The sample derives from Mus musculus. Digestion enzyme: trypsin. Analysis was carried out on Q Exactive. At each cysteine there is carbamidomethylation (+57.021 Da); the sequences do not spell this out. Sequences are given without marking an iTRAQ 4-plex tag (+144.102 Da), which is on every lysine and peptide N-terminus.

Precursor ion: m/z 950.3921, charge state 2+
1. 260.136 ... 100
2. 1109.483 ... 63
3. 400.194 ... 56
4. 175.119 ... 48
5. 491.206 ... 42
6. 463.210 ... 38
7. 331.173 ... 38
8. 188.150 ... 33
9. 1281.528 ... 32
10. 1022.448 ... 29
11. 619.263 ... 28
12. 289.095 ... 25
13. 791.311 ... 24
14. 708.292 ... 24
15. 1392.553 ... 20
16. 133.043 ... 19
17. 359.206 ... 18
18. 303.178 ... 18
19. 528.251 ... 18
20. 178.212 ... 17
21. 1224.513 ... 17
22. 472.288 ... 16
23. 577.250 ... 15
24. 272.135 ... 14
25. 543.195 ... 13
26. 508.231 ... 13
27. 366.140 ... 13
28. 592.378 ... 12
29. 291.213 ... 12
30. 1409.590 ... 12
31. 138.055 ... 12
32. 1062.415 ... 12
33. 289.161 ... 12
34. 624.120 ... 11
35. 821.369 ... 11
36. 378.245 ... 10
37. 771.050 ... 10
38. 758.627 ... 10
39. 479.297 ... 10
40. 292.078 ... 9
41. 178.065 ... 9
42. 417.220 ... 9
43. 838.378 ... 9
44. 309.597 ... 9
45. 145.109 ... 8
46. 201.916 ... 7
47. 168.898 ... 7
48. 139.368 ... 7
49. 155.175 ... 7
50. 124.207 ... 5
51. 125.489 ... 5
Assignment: DACQGDSGGSLMCQNR
Est. probability: 99%
Modified residues: only the fixed ones | Chemical formula: C68[13C]3H118N25[15N]O29S3 | Theoretical neutral mass: 1898.7791 Da | Protein's organism: Mus musculus | Observed mass: 1898.770 Da | Order not shown by the fragments: G8-S10
Identified fragments:
175.119 → y1
289.161 → y2
417.220 → y3
577.250 → y4
708.292 → y5
821.369 → y6
1022.448 → y9
1109.483 → y10
1224.513 → y11
1281.528 → y12
1409.590 → y13
260.136 → b1
331.173 → b2
491.206 → b3
619.263 → b4
791.311 → b6
272.135 → y2-NH3
400.194 → y3-NH3
1392.553 → y13-NH3
303.178 → a2
463.210 → a3
289.095 → int CQ
292.078 → int MC
133.043 → imm(C(cam))
145.109 → tag ion